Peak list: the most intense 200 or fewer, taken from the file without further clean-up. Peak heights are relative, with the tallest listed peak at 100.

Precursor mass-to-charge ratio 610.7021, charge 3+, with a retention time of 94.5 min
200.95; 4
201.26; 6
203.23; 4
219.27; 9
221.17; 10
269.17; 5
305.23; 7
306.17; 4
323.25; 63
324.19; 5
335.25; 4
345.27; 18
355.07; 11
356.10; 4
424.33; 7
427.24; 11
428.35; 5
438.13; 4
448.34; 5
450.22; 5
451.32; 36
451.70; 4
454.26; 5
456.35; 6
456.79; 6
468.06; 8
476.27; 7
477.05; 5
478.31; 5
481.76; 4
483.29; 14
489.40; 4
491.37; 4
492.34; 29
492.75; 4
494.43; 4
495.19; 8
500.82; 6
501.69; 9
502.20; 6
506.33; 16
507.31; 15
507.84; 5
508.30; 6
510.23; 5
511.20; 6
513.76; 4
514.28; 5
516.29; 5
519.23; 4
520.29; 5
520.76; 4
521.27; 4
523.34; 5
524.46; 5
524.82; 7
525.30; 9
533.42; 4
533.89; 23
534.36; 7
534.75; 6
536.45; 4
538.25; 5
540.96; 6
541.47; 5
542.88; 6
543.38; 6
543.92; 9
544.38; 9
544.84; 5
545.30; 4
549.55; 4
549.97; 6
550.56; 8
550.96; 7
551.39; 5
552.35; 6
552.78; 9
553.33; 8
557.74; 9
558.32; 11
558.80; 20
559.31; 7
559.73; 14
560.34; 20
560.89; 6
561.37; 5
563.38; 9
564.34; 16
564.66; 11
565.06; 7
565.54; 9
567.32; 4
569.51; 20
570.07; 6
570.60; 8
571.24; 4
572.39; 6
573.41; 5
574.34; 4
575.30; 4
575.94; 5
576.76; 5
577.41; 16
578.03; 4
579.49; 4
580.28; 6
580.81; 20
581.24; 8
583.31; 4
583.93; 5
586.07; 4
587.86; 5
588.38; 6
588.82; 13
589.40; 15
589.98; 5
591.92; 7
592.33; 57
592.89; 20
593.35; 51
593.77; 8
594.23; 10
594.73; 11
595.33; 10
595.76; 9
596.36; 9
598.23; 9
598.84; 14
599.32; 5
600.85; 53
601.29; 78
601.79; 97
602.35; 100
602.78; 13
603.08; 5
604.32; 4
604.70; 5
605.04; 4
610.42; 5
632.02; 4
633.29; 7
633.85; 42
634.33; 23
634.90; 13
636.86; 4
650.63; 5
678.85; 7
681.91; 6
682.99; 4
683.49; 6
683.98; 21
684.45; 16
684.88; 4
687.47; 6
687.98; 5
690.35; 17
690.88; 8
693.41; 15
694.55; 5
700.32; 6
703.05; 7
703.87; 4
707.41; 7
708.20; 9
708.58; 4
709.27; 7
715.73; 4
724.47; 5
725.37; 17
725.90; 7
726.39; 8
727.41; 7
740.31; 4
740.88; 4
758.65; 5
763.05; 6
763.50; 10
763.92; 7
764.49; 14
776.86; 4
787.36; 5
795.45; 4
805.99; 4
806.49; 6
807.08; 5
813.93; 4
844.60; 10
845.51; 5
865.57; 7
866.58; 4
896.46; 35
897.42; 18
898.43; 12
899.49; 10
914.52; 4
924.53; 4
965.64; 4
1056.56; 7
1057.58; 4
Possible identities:
1. (+304.21)-RLDYITAEIK(+304.21) | probable
Mods: an iTRAQ 8-plex tag on the N-terminus and an iTRAQ 8-plex tag on K10
Error: -1.5 ppm
Matched intensity: 11%
Bond coverage: 6 of 9
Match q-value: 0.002
Protein match: Prefoldin subunit 6 (PFDN6, O15212)
Position in protein: 79-88
Neutral mass: 1829.084 Da
What each peak is: 345.27 is b3^2; 451.32 is y1; 483.29 is b5^2; 533.89 is b6^2; 564.34 is y2; 569.51 is b7^2; 633.85 is b8^2; 690.35 is b9^2; 693.41 is y3; 694.55 is y3 13C; 764.49 is y4; 865.57 is y5; 866.58 is y5 13C; 965.64 is b5

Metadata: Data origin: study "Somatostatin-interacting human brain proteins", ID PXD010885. Source organism: Homo sapiens. Conditions of this sample: material: brain frontal lobe extract; clinical group: non-dementia postmortem; extract: streptavidin affinity capture eluate with biotinylated somatostatin peptide baits; mixed baits: SST28, SST14, SST14Δ7–10 control. The protease here was trypsin. Instrument and fragmentation method: Orbitrap Fusion ETD, CID. Low-resolution MS/MS; allow 0.5 m/z on fragment masses.